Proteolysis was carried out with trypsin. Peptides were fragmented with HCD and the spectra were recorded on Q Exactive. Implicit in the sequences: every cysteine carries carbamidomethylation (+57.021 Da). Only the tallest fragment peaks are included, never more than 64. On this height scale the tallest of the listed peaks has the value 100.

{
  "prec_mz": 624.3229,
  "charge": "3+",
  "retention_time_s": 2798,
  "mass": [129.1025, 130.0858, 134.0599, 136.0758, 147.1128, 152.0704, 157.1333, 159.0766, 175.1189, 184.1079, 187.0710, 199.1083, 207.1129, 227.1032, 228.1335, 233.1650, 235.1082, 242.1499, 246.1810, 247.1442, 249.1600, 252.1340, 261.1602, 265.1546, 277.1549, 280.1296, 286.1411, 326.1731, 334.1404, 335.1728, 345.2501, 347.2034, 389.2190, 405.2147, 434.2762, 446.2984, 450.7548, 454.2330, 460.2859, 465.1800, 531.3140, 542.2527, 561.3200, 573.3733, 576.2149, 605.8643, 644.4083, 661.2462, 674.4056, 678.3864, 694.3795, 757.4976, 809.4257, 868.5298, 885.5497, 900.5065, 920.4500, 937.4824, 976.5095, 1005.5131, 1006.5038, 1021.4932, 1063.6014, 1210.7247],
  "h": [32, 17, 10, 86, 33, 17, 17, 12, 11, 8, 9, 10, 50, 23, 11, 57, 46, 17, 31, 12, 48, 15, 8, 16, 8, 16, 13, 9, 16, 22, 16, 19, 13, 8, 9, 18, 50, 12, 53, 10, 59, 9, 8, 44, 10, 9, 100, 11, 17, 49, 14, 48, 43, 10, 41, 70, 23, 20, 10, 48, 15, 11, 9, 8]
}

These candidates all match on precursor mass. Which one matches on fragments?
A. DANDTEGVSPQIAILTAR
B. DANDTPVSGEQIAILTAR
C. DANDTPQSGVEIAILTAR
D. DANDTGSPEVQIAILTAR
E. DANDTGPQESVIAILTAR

Which one? D, DANDTGSPEVQIAILTAR.

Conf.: 0.99
Peak assignments: 175.1189 = y1; 347.2034 = y3; 460.2859 = y4; 573.3733 = y5; 644.4083 = y6; 757.4976 = y7; 885.5497 = y8; 1210.7247 = y11; 605.8643 = y11^2; 187.0710 = b2; 661.2462 = b7; 868.5298 = y8-NH3; 434.2762 = y8-H2O^2; 159.0766 = a2; 326.1731 = PEV internal; 454.2330 = PEVQ internal